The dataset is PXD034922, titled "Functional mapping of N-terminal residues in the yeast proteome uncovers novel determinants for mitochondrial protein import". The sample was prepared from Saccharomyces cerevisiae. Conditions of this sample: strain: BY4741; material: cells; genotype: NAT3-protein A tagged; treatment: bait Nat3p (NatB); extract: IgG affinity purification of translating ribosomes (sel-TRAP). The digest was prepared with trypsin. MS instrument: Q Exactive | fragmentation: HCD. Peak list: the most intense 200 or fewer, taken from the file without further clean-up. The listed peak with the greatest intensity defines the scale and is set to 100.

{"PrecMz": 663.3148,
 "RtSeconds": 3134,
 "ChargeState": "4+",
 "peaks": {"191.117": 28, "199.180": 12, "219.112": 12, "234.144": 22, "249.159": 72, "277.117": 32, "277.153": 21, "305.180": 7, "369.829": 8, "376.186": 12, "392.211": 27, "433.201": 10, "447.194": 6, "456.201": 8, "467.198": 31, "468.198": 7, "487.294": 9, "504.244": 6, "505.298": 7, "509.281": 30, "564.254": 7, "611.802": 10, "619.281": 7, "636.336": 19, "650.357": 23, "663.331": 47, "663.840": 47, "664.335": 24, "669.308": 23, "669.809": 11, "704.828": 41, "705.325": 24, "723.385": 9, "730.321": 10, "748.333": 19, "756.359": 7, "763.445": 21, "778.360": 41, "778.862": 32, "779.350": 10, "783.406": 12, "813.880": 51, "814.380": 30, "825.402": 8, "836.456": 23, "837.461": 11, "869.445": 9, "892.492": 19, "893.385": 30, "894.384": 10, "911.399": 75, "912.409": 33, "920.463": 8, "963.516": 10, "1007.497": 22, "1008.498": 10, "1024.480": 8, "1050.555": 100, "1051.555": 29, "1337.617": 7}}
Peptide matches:
* GGHSQPPSYIAFADSQSHFMLSASK (prob. 0.99)
Matched intensity: 61%
Protein's organism: Saccharomyces cerevisiae
Residues whose order the peaks leave open: G1-Q5, P7-S8, S15-Q16, S24-K25
Annotation:
  191.117 int AF-CO
  219.112 int AF
  234.144 y(2)
  249.159 int YI-CO
  277.153 int YI
  305.180 y(3)
  392.211 y(4)
  447.194 b(9)-H2O++
  456.201 b(9)++
  467.198 b(5)
  468.198 b(5) isotope
  487.294 y(5)-H2O
  504.244 y(9)++
  505.298 y(5)
  564.254 b(6)
  611.802 y(11)++
  636.336 y(6)
  669.308 y(12)++
  669.809 y(12)++ isotope
  704.828 y(13)++
  705.325 y(13)++ isotope
  730.321 b(8)-H2O
  748.333 b(8)
  778.360 y(14)++
  778.862 y(14)++ isotope
  783.406 y(7)
  813.880 y(15)++
  814.380 y(15)++ isotope
  893.385 b(9)-H2O
  894.384 b(9)-H2O isotope
  911.399 b(9)
  912.409 b(9) isotope
  920.463 y(8)
  1007.497 y(9)
  1008.498 y(9) isotope
  1024.480 b(10)
  1337.617 y(12)